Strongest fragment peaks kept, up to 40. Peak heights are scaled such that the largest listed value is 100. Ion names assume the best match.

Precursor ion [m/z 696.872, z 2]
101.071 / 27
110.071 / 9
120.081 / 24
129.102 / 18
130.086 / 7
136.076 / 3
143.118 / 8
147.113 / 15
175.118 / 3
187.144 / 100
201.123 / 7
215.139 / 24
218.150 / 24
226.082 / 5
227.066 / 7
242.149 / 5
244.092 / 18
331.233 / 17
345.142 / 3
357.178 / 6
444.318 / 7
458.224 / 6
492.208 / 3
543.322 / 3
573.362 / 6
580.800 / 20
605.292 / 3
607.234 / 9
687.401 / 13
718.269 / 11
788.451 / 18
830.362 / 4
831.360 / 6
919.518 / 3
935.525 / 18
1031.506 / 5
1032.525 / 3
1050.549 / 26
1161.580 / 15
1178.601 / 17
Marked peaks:
y1	147.113
y2	218.150
y3	331.233
y4	444.318
y5	573.362
y6	687.401
y7	788.451
y8	935.525
y9	1050.549
y10	1178.601
b2	215.139
b4	458.224
b5	605.292
y1-H2O	129.102
y1-NH3	130.086
y2-NH3	201.123
y10-NH3	1161.580
y10-H2O++	580.800
a2	187.144
int. LQ	242.149
int. QD	244.092
int. TNE	345.142
int. LQD	357.178
int. QDFT	492.208
immonium Q	101.071
immonium F	120.081
Potential peptides: {"TLQDFTNEIIAK": 0.99}
Mods: none
Chemical formula: C62H101N15O21
Monoisotopic mass: 1391.7296 Da
Explained intensity: 85%
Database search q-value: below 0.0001
Measured neutral mass: 1391.729 Da
Order not fixed by the main ion series: T1-L2

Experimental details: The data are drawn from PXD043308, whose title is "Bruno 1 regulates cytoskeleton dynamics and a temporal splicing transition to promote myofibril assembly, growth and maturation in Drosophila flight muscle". Organism of origin: Drosophila melanogaster. Experimental condition: material: flight muscle. The proteins were cleaved with trypsin. The instrument in this experiment was Q Exactive HF; ions were fragmented by HCD.